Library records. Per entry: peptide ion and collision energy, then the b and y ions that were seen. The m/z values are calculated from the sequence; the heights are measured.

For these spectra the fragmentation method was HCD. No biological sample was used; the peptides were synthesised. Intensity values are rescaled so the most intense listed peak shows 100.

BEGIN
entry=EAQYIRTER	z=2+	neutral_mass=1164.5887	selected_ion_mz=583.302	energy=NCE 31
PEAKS
175.119 87.4 y1, 201.087 5.8 b2, 304.162 8.8 y2, 329.146 21.0 b3, 337.701 2.2 y5^2+,
405.209 22.8 y3, 419.233 9.9 y6^2+, 483.262 10.8 y7^2+, 492.209 7.7 b4, 518.780 100.0 y8^2+,
674.394 2.8 y5, 761.394 6.5 b6, 837.458 7.9 y6, 862.442 3.5 b7, 991.484 63.1 b8
END

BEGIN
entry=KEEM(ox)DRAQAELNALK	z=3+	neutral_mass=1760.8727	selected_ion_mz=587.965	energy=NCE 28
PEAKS
147.113 63.0 y1, 258.145 7.5 b2, 260.197 27.7 y2, 331.234 5.4 y3, 387.187 3.8 b3,
445.277 5.1 y4, 502.727 4.7 b8^2+, 538.245 3.8 b9^2+, 557.322 15.1 y10^2+, 558.361 5.2 y5,
602.767 20.7 b10^2+, 614.836 8.5 y11^2+, 649.250 6.3 b5, 659.309 18.6 b11^2+, 687.404 4.0 y6,
688.354 16.0 y12^2+, 716.330 53.1 b12^2+, 751.849 100.0 b13^2+, 752.875 56.8 y13^2+, 758.441 4.2 y7,
808.391 41.1 b14^2+, 817.396 87.6 y14^2+
END

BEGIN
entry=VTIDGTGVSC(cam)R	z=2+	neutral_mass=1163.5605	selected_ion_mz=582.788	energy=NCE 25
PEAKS
175.119 5.0 y1, 201.123 71.6 b2, 314.207 1.7 b3, 335.150 3.9 y2, 422.182 24.4 y3,
429.234 14.6 b4, 482.729 35.9 y9^2+, 486.256 2.4 b5, 521.250 6.9 y4, 533.253 16.0 y10^2+,
578.271 40.6 y5, 587.304 3.7 b6, 679.319 17.2 y6, 736.341 56.2 y7, 851.368 100.0 y8,
964.452 65.6 y9, 990.456 2.6 b10, 1065.499 14.1 y10
END